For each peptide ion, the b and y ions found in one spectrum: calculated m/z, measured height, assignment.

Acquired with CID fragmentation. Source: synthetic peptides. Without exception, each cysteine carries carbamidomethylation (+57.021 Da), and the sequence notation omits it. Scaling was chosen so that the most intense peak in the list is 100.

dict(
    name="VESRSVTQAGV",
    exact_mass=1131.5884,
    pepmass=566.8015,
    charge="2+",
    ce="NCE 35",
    mz=[175.108,229.118,246.145,280.145,316.150,374.203,409.230,444.233,452.746,472.251,475.251,479.751,508.262,517.267,559.283,574.320,658.352,661.352,759.400,817.453,887.458,904.485,958.495,1015.517,1033.527],
    intensity=[6.2,9.1,18.6,0.1,1.1,12.4,0.2,12.6,7.7,11.3,29.6,89.7,100.0,8.5,4.4,0.6,45.1,3.5,29.8,2.1,62.6,27.1,29.0,8.2,1.9],
    annotation=["y(2)","b(2)","y(3)","b(5)^2","b(3)","y(4)","y(8)^2","b(8)^2","y(9)^2","b(4)","y(5)","b(9)^2","b(10)^2","y(10)^2","b(5)","y(6)","b(6)","y(7)","b(7)","y(8)","b(8)","y(9)","b(9)","b(10)","y(10)"]
)

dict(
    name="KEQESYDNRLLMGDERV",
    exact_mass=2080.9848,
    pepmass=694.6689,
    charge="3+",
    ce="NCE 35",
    mz=[258.127,258.145,274.187,288.143,353.663,383.174,386.203,403.230,410.205,440.688,515.246,518.257,575.278,601.819,602.278,632.302,659.333,688.844,706.319,740.864,754.364,765.341,784.380,819.403,840.388,848.902,880.368,904.910,912.931,932.487,977.452,982.960,994.411,1088.588,1150.512,1202.631,1263.596,1376.680,1507.721,1564.742],
    intensity=[1.7,1.7,5.7,0.5,0.9,1.1,2.4,53.3,0.9,1.0,2.5,0.7,6.0,54.6,58.8,5.6,8.4,0.7,4.9,3.3,4.4,1.7,18.7,4.1,100.0,15.4,34.8,19.1,29.9,3.5,53.6,4.8,0.6,0.3,0.4,0.9,0.4,0.1,0.1,0.1],
    annotation=["b(4)^2","b(2)","y(2)","y(5)^2","y(6)^2","b(6)^2","b(3)","y(3)","y(7)^2","b(7)^2","b(4)","y(4)","y(5)","y(10)^2","b(5)","b(10)^2","y(11)^2","b(11)^2","y(6)","y(12)^2","b(12)^2","b(6)","y(13)^2","y(7)","b(14)^2","y(14)^2","b(7)","b(15)^2","y(15)^2","y(8)","y(16)^2","b(16)^2","b(8)","y(9)","b(9)","y(10)","b(10)","b(11)","b(12)","b(13)"]
)

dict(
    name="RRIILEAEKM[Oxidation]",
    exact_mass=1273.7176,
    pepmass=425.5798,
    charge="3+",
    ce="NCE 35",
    mz=[157.108,166.053,212.099,213.650,247.618,270.192,294.148,313.210,326.734,368.681,391.256,426.774,491.296,494.228,539.378,555.343,623.271,652.462,736.355,781.504,849.439,852.541,962.523,981.584],
    intensity=[0.8,17.7,0.2,1.4,0.8,1.0,4.4,2.9,2.2,0.7,16.9,0.4,50.9,4.1,0.4,100.0,1.9,0.3,0.7,0.5,0.2,0.5,0.1,0.5],
    annotation=["b(2)^2","y(1)","y(3)^2","b(3)^2","y(4)^2","b(4)^2","y(2)","b(2)","b(5)^2","y(6)^2","b(6)^2","b(7)^2","b(8)^2","y(4)","b(4)","b(9)^2","y(5)","b(5)","y(6)","b(6)","y(7)","b(7)","y(8)","b(8)"]
)

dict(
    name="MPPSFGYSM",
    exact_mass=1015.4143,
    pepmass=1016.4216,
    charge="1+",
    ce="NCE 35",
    mz=[326.153,400.154,413.185,457.175,560.254,604.244,617.275,691.276,780.339,788.328,867.371,885.381],
    intensity=[2.1,0.9,4.7,0.4,21.5,8.4,15.2,1.2,100.0,78.5,35.1,71.5],
    annotation=["b(3)","y(3)","b(4)","y(4)","b(5)","y(5)","b(6)","y(6)","b(7)","y(7)","b(8)","y(8)"]
)

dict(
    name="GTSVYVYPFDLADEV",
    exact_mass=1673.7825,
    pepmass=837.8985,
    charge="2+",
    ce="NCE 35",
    mz=[345.177,362.156,433.193,508.240,546.277,607.309,661.304,770.372,808.372,867.425,905.425,1014.493,1068.488,1129.520,1167.557,1242.604,1313.641,1330.620,1428.668,1429.689,1557.711],
    intensity=[2.2,1.5,1.0,2.7,1.1,38.0,3.2,35.1,4.0,0.7,65.4,4.1,100.0,1.5,3.7,1.9,3.0,11.3,1.7,1.4,0.6],
    annotation=["b(4)","y(3)","y(4)","b(5)","y(5)","b(6)","y(6)","b(7)","y(7)","b(8)","y(8)","b(9)","y(9)","b(10)","y(10)","b(11)","b(12)","y(11)","b(13)","y(12)","b(14)"]
)

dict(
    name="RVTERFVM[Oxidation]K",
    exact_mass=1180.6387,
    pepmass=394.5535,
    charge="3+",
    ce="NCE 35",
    mz=[147.113,179.116,197.112,256.177,270.646,294.148,321.688,348.697,357.224,395.222,413.218,444.756,463.742,486.267,513.276,518.274,540.285,642.368,696.386,789.437,888.505,926.476],
    intensity=[13.9,0.1,1.4,3.4,1.4,5.3,31.3,24.5,6.3,1.2,1.1,100.0,5.2,88.4,4.4,93.2,6.5,0.5,0.1,0.1,0.6,0.8],
    annotation=["y(1)","b(3)^2","y(3)^2","b(2)","y(4)^2","y(2)","b(5)^2","y(5)^2","b(3)","b(6)^2","y(6)^2","b(7)^2","y(7)^2","b(4)","y(8)^2","b(8)^2","y(4)","b(5)","y(5)","b(6)","b(7)","y(7)"]
)